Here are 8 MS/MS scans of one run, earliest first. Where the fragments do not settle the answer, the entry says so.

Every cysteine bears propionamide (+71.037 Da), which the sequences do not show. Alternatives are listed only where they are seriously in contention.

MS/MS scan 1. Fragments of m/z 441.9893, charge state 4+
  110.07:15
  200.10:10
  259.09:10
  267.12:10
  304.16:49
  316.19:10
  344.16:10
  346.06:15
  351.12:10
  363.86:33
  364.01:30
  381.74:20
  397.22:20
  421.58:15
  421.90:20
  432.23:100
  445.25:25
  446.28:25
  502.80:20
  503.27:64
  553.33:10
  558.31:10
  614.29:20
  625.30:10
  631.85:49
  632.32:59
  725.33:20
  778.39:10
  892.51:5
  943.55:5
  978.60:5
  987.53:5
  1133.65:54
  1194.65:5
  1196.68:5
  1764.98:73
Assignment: LRKVQHELEEAQER 90%
Modifications: none
Intensity explained: 31%
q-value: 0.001
Assignments:
  110.07:15 "imm(H)"
  200.10:10 "unassigned"
  259.09:10 "unassigned"
  267.12:10 "unassigned"
  304.16:49 "y_2+"
  316.19:10 "unassigned"
  344.16:10 "unassigned"
  346.06:15 "unassigned"
  351.12:10 "unassigned"
  363.86:33 "unassigned"
  364.01:30 "unassigned"
  381.74:20 "b_6++"
  397.22:20 "unassigned"
  421.58:15 "unassigned"
  421.90:20 "unassigned"
  432.23:100 "unassigned"
  445.25:25 "b_11+++"
  446.28:25 "unassigned"
  502.80:20 "b_8++"
  503.27:64 "unassigned"
  553.33:10 "unassigned"
  558.31:10 "b_9-H2O++"
  614.29:20 "y_5-H2O+"
  625.30:10 "unassigned"
  631.85:49 "b_10++"
  632.32:59 "unassigned"
  725.33:20 "unassigned"
  778.39:10 "unassigned"
  892.51:5 "unassigned"
  943.55:5 "unassigned"
  978.60:5 "unassigned"
  987.53:5 "unassigned"
  1133.65:54 "b_9+"
  1194.65:5 "unassigned"
  1196.68:5 "unassigned"
  1764.98:73 "unassigned"

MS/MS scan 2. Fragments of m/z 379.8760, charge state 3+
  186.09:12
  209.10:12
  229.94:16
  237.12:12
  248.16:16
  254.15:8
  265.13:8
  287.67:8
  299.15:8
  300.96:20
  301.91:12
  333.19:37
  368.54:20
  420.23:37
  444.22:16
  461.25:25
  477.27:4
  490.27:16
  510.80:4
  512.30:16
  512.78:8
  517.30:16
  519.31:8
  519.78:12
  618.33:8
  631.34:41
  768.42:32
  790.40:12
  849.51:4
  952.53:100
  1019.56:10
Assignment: NALAHGLQSAR 75%; alternatively NALAHAVQSAR 20%
Assignments (first sequence):
  186.09:12 "b_2+"
  209.10:12 "internal-AH"
  229.94:16 "unassigned"
  237.12:12 "unassigned"
  248.16:16 "unassigned"
  254.15:8 "unassigned"
  265.13:8 "unassigned"
  287.67:8 "y_5++"
  299.15:8 "unassigned"
  300.96:20 "unassigned"
  301.91:12 "unassigned"
  333.19:37 "y_3+"
  368.54:20 "unassigned"
  420.23:37 "y_8++"
  444.22:16 "y_4-NH3+"
  461.25:25 "y_4+"
  477.27:4 "unassigned"
  490.27:16 "unassigned"
  510.80:4 "unassigned"
  512.30:16 "unassigned"
  512.78:8 "unassigned"
  517.30:16 "unassigned"
  519.31:8 "unassigned"
  519.78:12 "unassigned"
  618.33:8 "unassigned"
  631.34:41 "y_6+"
  768.42:32 "y_7+"
  790.40:12 "unassigned"
  849.51:4 "unassigned"
  952.53:100 "y_9+"
  1019.56:10 "unassigned"

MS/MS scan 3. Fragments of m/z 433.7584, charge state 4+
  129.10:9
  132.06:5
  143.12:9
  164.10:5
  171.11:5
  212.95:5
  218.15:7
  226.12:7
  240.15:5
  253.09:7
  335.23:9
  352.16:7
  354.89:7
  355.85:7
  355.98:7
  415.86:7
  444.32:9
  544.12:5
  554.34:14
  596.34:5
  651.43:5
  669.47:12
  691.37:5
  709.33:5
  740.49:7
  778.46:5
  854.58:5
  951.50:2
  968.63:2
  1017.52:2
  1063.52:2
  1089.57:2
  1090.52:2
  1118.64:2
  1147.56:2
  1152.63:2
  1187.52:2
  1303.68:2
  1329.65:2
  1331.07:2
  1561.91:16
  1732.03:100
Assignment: AVDHVNKDIAPKLIAK 90%
Modifications: none
Intensity explained: 33%
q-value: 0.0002
Assignments:
  129.10:9 "y_1-H2O+"
  132.06:5 "unassigned"
  143.12:9 "a_2+"
  164.10:5 "unassigned"
  171.11:5 "b_2+"
  212.95:5 "unassigned"
  218.15:7 "y_2+"
  226.12:7 "unassigned"
  240.15:5 "unassigned"
  253.09:7 "unassigned"
  335.23:9 "y_6++"
  352.16:7 "internal-VDH"
  354.89:7 "unassigned"
  355.85:7 "unassigned"
  355.98:7 "unassigned"
  415.86:7 "unassigned"
  444.32:9 "y_4+"
  544.12:5 "unassigned"
  554.34:14 "y_15+++"
  596.34:5 "unassigned"
  651.43:5 "unassigned"
  669.47:12 "y_6+"
  691.37:5 "unassigned"
  709.33:5 "unassigned"
  740.49:7 "y_7+"
  778.46:5 "unassigned"
  854.58:5 "unassigned"
  951.50:2 "unassigned"
  968.63:2 "y_9+"
  1017.52:2 "unassigned"
  1063.52:2 "unassigned"
  1089.57:2 "unassigned"
  1090.52:2 "unassigned"
  1118.64:2 "unassigned"
  1147.56:2 "unassigned"
  1152.63:2 "unassigned"
  1187.52:2 "unassigned"
  1303.68:2 "unassigned"
  1329.65:2 "unassigned"
  1331.07:2 "unassigned"
  1561.91:16 "y_14+"
  1732.03:100 "unassigned"

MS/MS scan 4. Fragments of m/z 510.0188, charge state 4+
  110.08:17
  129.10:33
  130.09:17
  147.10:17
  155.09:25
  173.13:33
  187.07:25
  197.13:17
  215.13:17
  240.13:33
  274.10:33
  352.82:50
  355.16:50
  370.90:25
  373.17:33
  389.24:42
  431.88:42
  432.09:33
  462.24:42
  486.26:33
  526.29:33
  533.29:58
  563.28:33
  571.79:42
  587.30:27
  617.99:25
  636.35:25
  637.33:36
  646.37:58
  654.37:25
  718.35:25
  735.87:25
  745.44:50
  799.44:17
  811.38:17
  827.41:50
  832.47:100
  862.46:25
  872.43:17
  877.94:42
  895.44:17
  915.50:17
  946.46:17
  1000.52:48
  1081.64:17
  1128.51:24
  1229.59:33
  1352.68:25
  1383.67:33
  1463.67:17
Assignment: KGPTGPFDRDALQQHLEK 90%
Modifications: none
Intensity explained: 31%
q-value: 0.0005
Assignments:
  110.08:17 "unassigned"
  129.10:33 "y_1-H2O+"
  130.09:17 "y_1-NH3+"
  147.10:17 "unassigned"
  155.09:25 "unassigned"
  173.13:33 "unassigned"
  187.07:25 "unassigned"
  197.13:17 "unassigned"
  215.13:17 "unassigned"
  240.13:33 "unassigned"
  274.10:33 "unassigned"
  352.82:50 "unassigned"
  355.16:50 "unassigned"
  370.90:25 "unassigned"
  373.17:33 "unassigned"
  389.24:42 "y_3+"
  431.88:42 "unassigned"
  432.09:33 "unassigned"
  462.24:42 "unassigned"
  486.26:33 "unassigned"
  526.29:33 "y_4+"
  533.29:58 "unassigned"
  563.28:33 "b_11-NH3++"
  571.79:42 "b_11++"
  587.30:27 "unassigned"
  617.99:25 "y_16+++"
  636.35:25 "y_5-H2O+"
  637.33:36 "y_5-NH3+"
  646.37:58 "unassigned"
  654.37:25 "y_5+"
  718.35:25 "unassigned"
  735.87:25 "unassigned"
  745.44:50 "unassigned"
  799.44:17 "unassigned"
  811.38:17 "unassigned"
  827.41:50 "y_14++"
  832.47:100 "unassigned"
  862.46:25 "unassigned"
  872.43:17 "b_16-H2O++"
  877.94:42 "y_15++"
  895.44:17 "unassigned"
  915.50:17 "unassigned"
  946.46:17 "y_17-NH3++"
  1000.52:48 "unassigned"
  1081.64:17 "unassigned"
  1128.51:24 "unassigned"
  1229.59:33 "unassigned"
  1352.68:25 "y_11+"
  1383.67:33 "b_13+"
  1463.67:17 "unassigned"

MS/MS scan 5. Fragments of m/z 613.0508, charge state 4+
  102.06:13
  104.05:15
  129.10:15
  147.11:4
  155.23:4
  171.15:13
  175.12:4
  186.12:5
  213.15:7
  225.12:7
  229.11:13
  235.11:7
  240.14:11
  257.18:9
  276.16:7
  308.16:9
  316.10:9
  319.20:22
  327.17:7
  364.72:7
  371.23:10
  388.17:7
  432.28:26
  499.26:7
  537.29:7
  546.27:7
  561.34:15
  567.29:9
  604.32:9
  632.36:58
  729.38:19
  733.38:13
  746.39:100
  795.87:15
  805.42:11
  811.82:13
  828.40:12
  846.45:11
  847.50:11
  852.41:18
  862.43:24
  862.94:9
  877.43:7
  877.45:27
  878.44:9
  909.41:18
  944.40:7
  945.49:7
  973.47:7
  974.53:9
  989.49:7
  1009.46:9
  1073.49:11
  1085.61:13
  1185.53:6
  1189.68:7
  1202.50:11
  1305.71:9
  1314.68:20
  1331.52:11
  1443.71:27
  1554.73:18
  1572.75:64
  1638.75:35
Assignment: LKETAERLEDEEEMNAELTAK 75%; alternatively AKELTERLEDEEEMNAELTAK 15%
Assignments (first sequence):
  102.06:13 "unassigned"
  104.05:15 "imm(M)"
  129.10:15 "y_1-H2O+"
  147.11:4 "y_1+"
  155.23:4 "unassigned"
  171.15:13 "unassigned"
  175.12:4 "unassigned"
  186.12:5 "unassigned"
  213.15:7 "unassigned"
  225.12:7 "unassigned"
  229.11:13 "unassigned"
  235.11:7 "unassigned"
  240.14:11 "unassigned"
  257.18:9 "unassigned"
  276.16:7 "unassigned"
  308.16:9 "unassigned"
  316.10:9 "unassigned"
  319.20:22 "unassigned"
  327.17:7 "unassigned"
  364.72:7 "unassigned"
  371.23:10 "b_3+"
  388.17:7 "unassigned"
  432.28:26 "y_4+"
  499.26:7 "unassigned"
  537.29:7 "unassigned"
  546.27:7 "unassigned"
  561.34:15 "unassigned"
  567.29:9 "unassigned"
  604.32:9 "unassigned"
  632.36:58 "y_6+"
  729.38:19 "y_7-NH3+"
  733.38:13 "unassigned"
  746.39:100 "y_7+"
  795.87:15 "unassigned"
  805.42:11 "unassigned"
  811.82:13 "unassigned"
  828.40:12 "unassigned"
  846.45:11 "unassigned"
  847.50:11 "unassigned"
  852.41:18 "b_14++"
  862.43:24 "unassigned"
  862.94:9 "unassigned"
  877.43:7 "unassigned"
  877.45:27 "y_8+"
  878.44:9 "unassigned"
  909.41:18 "b_15++"
  944.40:7 "unassigned"
  945.49:7 "unassigned"
  973.47:7 "unassigned"
  974.53:9 "unassigned"
  989.49:7 "unassigned"
  1009.46:9 "b_17++"
  1073.49:11 "unassigned"
  1085.61:13 "unassigned"
  1185.53:6 "unassigned"
  1189.68:7 "unassigned"
  1202.50:11 "unassigned"
  1305.71:9 "unassigned"
  1314.68:20 "unassigned"
  1331.52:11 "unassigned"
  1443.71:27 "b_12+"
  1554.73:18 "b_13-H2O+"
  1572.75:64 "b_13+"
  1638.75:35 "unassigned"

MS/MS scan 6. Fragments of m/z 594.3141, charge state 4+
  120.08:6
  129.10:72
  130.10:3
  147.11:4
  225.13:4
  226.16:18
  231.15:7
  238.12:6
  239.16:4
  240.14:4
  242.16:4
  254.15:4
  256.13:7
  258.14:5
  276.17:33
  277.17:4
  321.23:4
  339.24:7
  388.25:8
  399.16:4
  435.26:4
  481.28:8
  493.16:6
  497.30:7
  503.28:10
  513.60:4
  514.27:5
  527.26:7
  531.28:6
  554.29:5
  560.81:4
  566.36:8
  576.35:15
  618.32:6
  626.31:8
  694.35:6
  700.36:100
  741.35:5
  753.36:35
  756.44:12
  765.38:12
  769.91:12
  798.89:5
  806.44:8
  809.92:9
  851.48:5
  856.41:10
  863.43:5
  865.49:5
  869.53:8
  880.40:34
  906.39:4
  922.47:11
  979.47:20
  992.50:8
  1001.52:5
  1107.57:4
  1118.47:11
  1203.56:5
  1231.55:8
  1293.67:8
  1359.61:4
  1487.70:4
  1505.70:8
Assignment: FKPSAPKIPDGEKVDFDDIQK 99%
Modifications: none
Intensity explained: 70%
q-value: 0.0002
Assignments:
  120.08:6 "imm(F)"
  129.10:72 "y_1-H2O+"
  130.10:3 "unassigned"
  147.11:4 "y_1+"
  225.13:4 "unassigned"
  226.16:18 "internal-KP"
  231.15:7 "unassigned"
  238.12:6 "internal-PSA-H2O"
  239.16:4 "unassigned"
  240.14:4 "unassigned"
  242.16:4 "unassigned"
  254.15:4 "unassigned"
  256.13:7 "internal-PSA"
  258.14:5 "unassigned"
  276.17:33 "b_2+"
  277.17:4 "unassigned"
  321.23:4 "unassigned"
  339.24:7 "unassigned"
  388.25:8 "unassigned"
  399.16:4 "unassigned"
  435.26:4 "b_8++"
  481.28:8 "internal-PSAPK"
  493.16:6 "internal-DFDD"
  497.30:7 "unassigned"
  503.28:10 "y_4+"
  513.60:4 "unassigned"
  514.27:5 "b_5-NH3+"
  527.26:7 "unassigned"
  531.28:6 "unassigned"
  554.29:5 "y_9++"
  560.81:4 "b_11-H2O++"
  566.36:8 "unassigned"
  576.35:15 "unassigned"
  618.32:6 "y_5+"
  626.31:8 "internal-PDGEKV"
  694.35:6 "unassigned"
  700.36:100 "y_19+++"
  741.35:5 "unassigned"
  753.36:35 "y_13++"
  756.44:12 "b_7+"
  765.38:12 "y_6+"
  769.91:12 "unassigned"
  798.89:5 "unassigned"
  806.44:8 "unassigned"
  809.92:9 "y_14++"
  851.48:5 "unassigned"
  856.41:10 "unassigned"
  863.43:5 "unassigned"
  865.49:5 "unassigned"
  869.53:8 "b_8+"
  880.40:34 "y_7+"
  906.39:4 "unassigned"
  922.47:11 "y_16++"
  979.47:20 "y_8+"
  992.50:8 "y_18-H2O++"
  1001.52:5 "y_18++"
  1107.57:4 "y_9+"
  1118.47:11 "unassigned"
  1203.56:5 "unassigned"
  1231.55:8 "unassigned"
  1293.67:8 "unassigned"
  1359.61:4 "unassigned"
  1487.70:4 "y_13-H2O+"
  1505.70:8 "y_13+"

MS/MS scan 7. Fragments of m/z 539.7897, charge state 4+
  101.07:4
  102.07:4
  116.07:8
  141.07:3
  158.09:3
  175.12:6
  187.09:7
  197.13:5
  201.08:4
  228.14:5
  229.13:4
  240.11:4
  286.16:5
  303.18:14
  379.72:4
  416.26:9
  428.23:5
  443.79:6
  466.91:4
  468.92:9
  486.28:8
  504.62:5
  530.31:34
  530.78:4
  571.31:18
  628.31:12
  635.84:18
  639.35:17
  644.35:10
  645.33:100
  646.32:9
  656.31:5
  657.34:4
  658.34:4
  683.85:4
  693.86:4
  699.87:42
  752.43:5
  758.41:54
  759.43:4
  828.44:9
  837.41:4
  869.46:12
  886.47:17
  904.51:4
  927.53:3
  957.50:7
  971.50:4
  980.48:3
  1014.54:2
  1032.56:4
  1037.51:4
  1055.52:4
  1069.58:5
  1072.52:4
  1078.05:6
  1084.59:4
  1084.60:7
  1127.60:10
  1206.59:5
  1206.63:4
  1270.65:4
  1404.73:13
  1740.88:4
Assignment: AGKPYQLQVYPNERHSIR 90%
Modifications: none
Intensity explained: 46%
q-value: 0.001
Assignments:
  101.07:4 "a_2+"
  102.07:4 "unassigned"
  116.07:8 "unassigned"
  141.07:3 "unassigned"
  158.09:3 "y_1-NH3+"
  175.12:6 "y_1+"
  187.09:7 "unassigned"
  197.13:5 "unassigned"
  201.08:4 "unassigned"
  228.14:5 "unassigned"
  229.13:4 "unassigned"
  240.11:4 "unassigned"
  286.16:5 "unassigned"
  303.18:14 "unassigned"
  379.72:4 "b_7++"
  416.26:9 "unassigned"
  428.23:5 "unassigned"
  443.79:6 "unassigned"
  466.91:4 "y_11+++"
  468.92:9 "unassigned"
  486.28:8 "unassigned"
  504.62:5 "unassigned"
  530.31:34 "unassigned"
  530.78:4 "unassigned"
  571.31:18 "unassigned"
  628.31:12 "b_6-NH3+"
  635.84:18 "y_10++"
  639.35:17 "unassigned"
  644.35:10 "unassigned"
  645.33:100 "b_6+"
  646.32:9 "unassigned"
  656.31:5 "unassigned"
  657.34:4 "unassigned"
  658.34:4 "unassigned"
  683.85:4 "unassigned"
  693.86:4 "unassigned"
  699.87:42 "y_11++"
  752.43:5 "unassigned"
  758.41:54 "b_7+"
  759.43:4 "unassigned"
  828.44:9 "unassigned"
  837.41:4 "unassigned"
  869.46:12 "b_8-NH3+"
  886.47:17 "b_8+"
  904.51:4 "unassigned"
  927.53:3 "unassigned"
  957.50:7 "unassigned"
  971.50:4 "unassigned"
  980.48:3 "unassigned"
  1014.54:2 "y_16++"
  1032.56:4 "unassigned"
  1037.51:4 "unassigned"
  1055.52:4 "unassigned"
  1069.58:5 "unassigned"
  1072.52:4 "unassigned"
  1078.05:6 "unassigned"
  1084.59:4 "unassigned"
  1084.60:7 "unassigned"
  1127.60:10 "unassigned"
  1206.59:5 "unassigned"
  1206.63:4 "unassigned"
  1270.65:4 "y_10+"
  1404.73:13 "unassigned"
  1740.88:4 "unassigned"

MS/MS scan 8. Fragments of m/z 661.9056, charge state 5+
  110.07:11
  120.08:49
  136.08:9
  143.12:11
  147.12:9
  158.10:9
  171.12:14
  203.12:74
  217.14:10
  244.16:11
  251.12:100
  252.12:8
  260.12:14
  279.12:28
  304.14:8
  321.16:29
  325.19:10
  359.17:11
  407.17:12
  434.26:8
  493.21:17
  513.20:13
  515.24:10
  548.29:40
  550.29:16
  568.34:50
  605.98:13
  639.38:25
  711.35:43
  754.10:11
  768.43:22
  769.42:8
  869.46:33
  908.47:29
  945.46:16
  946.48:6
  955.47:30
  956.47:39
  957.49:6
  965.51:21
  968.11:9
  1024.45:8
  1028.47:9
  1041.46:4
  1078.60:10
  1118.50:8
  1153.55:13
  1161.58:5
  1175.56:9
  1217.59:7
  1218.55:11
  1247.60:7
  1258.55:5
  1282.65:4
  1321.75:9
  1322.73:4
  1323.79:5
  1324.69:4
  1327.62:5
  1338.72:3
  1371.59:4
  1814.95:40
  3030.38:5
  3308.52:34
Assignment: FMQASEDHMKNHYLDLKDM[+15.9949]PFYGGLCK 55%
Assignments:
  110.07:11 "imm(H)"
  120.08:49 "imm(F)"
  136.08:9 "unassigned"
  143.12:11 "unassigned"
  147.12:9 "unassigned"
  158.10:9 "unassigned"
  171.12:14 "unassigned"
  203.12:74 "unassigned"
  217.14:10 "unassigned"
  244.16:11 "unassigned"
  251.12:100 "a_2+"
  252.12:8 "unassigned"
  260.12:14 "unassigned"
  279.12:28 "b_2+"
  304.14:8 "unassigned"
  321.16:29 "y_2+"
  325.19:10 "unassigned"
  359.17:11 "unassigned"
  407.17:12 "b_3+"
  434.26:8 "unassigned"
  493.21:17 "unassigned"
  513.20:13 "unassigned"
  515.24:10 "unassigned"
  548.29:40 "y_5+"
  550.29:16 "unassigned"
  568.34:50 "unassigned"
  605.98:13 "unassigned"
  639.38:25 "unassigned"
  711.35:43 "y_6+"
  754.10:11 "unassigned"
  768.43:22 "unassigned"
  769.42:8 "unassigned"
  869.46:33 "unassigned"
  908.47:29 "unassigned"
  945.46:16 "unassigned"
  946.48:6 "unassigned"
  955.47:30 "y_8+"
  956.47:39 "unassigned"
  957.49:6 "unassigned"
  965.51:21 "unassigned"
  968.11:9 "unassigned"
  1024.45:8 "unassigned"
  1028.47:9 "unassigned"
  1041.46:4 "unassigned"
  1078.60:10 "unassigned"
  1118.50:8 "unassigned"
  1153.55:13 "unassigned"
  1161.58:5 "unassigned"
  1175.56:9 "unassigned"
  1217.59:7 "unassigned"
  1218.55:11 "unassigned"
  1247.60:7 "unassigned"
  1258.55:5 "unassigned"
  1282.65:4 "unassigned"
  1321.75:9 "unassigned"
  1322.73:4 "unassigned"
  1323.79:5 "unassigned"
  1324.69:4 "unassigned"
  1327.62:5 "y_11-H2O+"
  1338.72:3 "unassigned"
  1371.59:4 "unassigned"
  1814.95:40 "unassigned"
  3030.38:5 "unassigned"
  3308.52:34 "unassigned"

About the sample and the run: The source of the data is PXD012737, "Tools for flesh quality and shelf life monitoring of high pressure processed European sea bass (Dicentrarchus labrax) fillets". Sampled organism(s): Dicentrarchus labrax. The study tests how high pressure processing (600 MPa, 25 °C, 5 min) affects the quality and shelf life of European sea bass fillets stored at 2 °C, compared with unprocessed control fillets. Label-free SWATH-MS proteomics was run on pooled myofibrillar and sarcoplasmic protein extracts from control and processed fillets after short-term and long-term storage. Myofibrillar (Tris/DTT/SDS) or sarcoplasmic (Tris) muscle extracts, acrylamide alkylation, short-GeLC in-gel trypsin digestion, C18 cleanup; nanoLC ChromXP C18 45 min gradient, TripleTOF 5600, IDA library of pooled mixture then SWATH per pool. Conditions of this sample: run type: pooled QC. The protease used was trypsin. Instrument of acquisition: TripleTOF 5600.